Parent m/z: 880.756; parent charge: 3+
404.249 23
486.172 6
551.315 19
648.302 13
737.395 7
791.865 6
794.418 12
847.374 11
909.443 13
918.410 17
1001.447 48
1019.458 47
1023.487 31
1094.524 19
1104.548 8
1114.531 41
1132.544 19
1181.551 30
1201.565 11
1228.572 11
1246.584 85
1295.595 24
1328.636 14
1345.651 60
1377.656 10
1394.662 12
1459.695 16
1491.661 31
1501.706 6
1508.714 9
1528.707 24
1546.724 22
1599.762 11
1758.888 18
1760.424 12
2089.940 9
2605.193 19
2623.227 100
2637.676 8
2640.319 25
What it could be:
  TC[Carbamidomethyl]SHLFTATINVNSANDGWFGSLK (99%)
Modified residues: carbamidomethylation on C2 | Formula: C116H174N32O37S | Protein match: Tight junction protein 2 (Tjp2, Q9Z0U1) | Position in protein: 831-854 | Taxon: Mus musculus | Order not shown by the fragments: T1-H4, L5-T7, G21-K24
Matched peaks: y4 404.249; b4 486.172; y5 551.315; y12++ 648.302; y6 737.395; y7 794.418; b7 847.374; y8 909.443; b8 918.410; b9-H2O 1001.447; b9 1019.458; y9 1023.487; y10 1094.524; a10 1104.548; b10-H2O 1114.531; b10 1132.544; y11 1181.551; b11-H2O 1228.572; b11 1246.584; y12 1295.595; b12-NH3 1328.636; b12 1345.651; y13 1394.662; b13 1459.695; y14 1508.714; b14-H2O 1528.707; b14 1546.724; b15-H2O 1599.762; b19 2089.940

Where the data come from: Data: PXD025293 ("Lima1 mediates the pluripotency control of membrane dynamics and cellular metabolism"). The specimen is from Mus musculus. Conditions of this sample: treatment: proximity-dependent biotinylation of Lima1 interactors; extract: anti-biotin antibody enrichment of biotinylated peptides. The sample was digested using trypsin. Instrument used: timsTOF Pro. Processing: isotope clusters collapsed and converted to charge 1; other peaks left as measured.